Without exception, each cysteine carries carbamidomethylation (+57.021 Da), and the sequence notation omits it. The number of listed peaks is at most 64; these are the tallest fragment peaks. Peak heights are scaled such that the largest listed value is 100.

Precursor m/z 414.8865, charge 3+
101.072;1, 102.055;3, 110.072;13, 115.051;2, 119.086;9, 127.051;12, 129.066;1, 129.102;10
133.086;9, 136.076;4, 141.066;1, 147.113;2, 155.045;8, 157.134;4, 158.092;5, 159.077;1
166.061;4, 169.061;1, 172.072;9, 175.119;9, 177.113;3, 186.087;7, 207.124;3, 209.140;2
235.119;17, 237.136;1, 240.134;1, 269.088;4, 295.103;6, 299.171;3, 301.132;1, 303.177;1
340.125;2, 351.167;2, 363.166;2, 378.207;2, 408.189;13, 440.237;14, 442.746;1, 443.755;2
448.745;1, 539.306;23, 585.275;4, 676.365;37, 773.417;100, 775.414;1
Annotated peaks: 175.119 y1 +R, 303.177 y2 +Q, 440.237 y3 +H, 539.306 y4 +V, 676.365 y5 +H, 773.417 y6 +P, 443.755 y7^2 +I, 172.072 b2 +GN, 158.092 y1-NH3, 155.045 b2-NH3, 269.088 b3-NH3, 340.125 b4-NH3, 186.087 NA internal, 207.124 PH-CO internal, 209.140 HV-CO internal, 235.119 PH internal, 237.136 HV internal, 299.171 NAI internal, 101.072 immonium Q, 110.072 immonium H
Peptide candidates:
#1 GNNAIPHVHQR | near certain
PTMs: none; Precursor error: -0.1 ppm; Explained intensity: 72%; Backbone bonds with an ion: 8 of 10; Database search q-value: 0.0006; Neutral mass: 1241.638 Da; Order not shown by the fragments: G1-N2, N3-A4

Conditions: Origin (species): Trypanosoma brucei. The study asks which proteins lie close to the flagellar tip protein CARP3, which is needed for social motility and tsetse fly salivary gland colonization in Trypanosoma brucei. The sample: material: cells; time: bloodstream form. Cleavage enzyme: trypsin. Instrument: Q Exactive. Charge deconvolution was applied to those fragments whose charge was readable.